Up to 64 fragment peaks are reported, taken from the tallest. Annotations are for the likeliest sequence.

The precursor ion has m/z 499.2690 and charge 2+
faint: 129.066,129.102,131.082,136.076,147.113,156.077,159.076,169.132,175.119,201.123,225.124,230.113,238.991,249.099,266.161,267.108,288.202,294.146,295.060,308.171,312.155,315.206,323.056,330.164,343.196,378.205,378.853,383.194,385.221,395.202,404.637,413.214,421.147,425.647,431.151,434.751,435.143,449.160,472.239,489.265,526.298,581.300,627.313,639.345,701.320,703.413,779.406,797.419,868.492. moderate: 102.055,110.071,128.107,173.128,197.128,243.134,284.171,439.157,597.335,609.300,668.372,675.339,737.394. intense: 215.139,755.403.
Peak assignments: 147.113 is y1, 284.171 is y2, 413.214 is y3, 526.298 is y4, 597.335 is y5, 668.372 is y6, 755.403 is y7, 378.205 is y7^2, 868.492 is y8, 434.751 is y8^2, 243.134 is b2, 330.164 is b3, 472.239 is b5, 129.102 is y1-H2O, 266.161 is y2-H2O, 395.202 is y3-H2O, 737.394 is y7-H2O, 225.124 is b2-H2O, 312.155 is b3-H2O, 383.194 is b4-H2O, 102.055 is a1, 215.139 is a2, 131.082 is internal-SA-CO, 159.076 is internal-SA, 173.128 is internal-IS-CO, 201.123 is internal-IS, 230.113 is internal-SAA, 249.099 is internal-EH-H2O, 267.108 is internal-EH, 343.196 is internal-ISAA, 110.071 is Imm-H
Top candidate: (+42.01)-SISAALEHK [0.99]
Modified residues: acetylation on the N-terminus
Precursor mass error: -0.6 ppm
Species: Homo sapiens
Precursor neutral mass: 996.523 Da
Residues whose order the peaks leave open: none

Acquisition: Taxonomy: Homo sapiens. Peptides were generated by digestion with trypsin. For these spectra the fragmentation method was HCD.